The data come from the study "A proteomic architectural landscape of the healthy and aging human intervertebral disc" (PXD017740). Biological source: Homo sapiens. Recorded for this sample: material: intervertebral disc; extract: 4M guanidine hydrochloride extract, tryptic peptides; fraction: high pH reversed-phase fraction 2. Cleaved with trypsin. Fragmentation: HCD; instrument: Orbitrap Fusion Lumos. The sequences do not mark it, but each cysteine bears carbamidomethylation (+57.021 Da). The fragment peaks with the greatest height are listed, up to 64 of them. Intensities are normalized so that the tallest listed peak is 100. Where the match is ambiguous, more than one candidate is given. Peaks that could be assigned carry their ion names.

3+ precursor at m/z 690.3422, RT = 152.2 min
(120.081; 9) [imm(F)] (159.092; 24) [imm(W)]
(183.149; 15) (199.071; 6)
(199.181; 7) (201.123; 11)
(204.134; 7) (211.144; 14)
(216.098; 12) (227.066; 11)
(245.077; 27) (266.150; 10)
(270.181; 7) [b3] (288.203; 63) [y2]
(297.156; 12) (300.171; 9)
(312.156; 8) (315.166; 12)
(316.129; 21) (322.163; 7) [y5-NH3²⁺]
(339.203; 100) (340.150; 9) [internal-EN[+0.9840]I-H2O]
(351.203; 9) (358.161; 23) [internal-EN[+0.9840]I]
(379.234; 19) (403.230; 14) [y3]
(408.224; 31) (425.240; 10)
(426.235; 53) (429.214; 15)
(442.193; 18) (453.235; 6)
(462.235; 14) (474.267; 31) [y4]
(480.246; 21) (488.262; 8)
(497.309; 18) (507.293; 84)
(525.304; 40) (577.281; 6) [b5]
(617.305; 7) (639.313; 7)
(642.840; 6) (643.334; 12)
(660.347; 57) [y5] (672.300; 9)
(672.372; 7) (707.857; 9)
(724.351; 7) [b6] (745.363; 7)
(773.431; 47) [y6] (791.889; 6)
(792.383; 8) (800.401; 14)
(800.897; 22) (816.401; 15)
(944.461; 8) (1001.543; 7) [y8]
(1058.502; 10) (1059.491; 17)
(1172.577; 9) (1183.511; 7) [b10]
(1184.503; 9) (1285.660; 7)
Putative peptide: LGVFCFSQEN[+0.9840]IIWAN[+0.9840]LR
Conf.: fairly confident
Lower-ranked matches: nothing close
Mods: deamidation on N10 and deamidation on N15
Calculated mass: 2068.0088 Da
Precursor mass error: -1.9 ppm
Backbone bonds with an ion: 10 of 16
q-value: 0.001
Species: Homo sapiens
Precursor neutral mass: 2068.005 Da
Order not shown by the fragments: L1-V3, F4-C5, S7-E9, L16-R17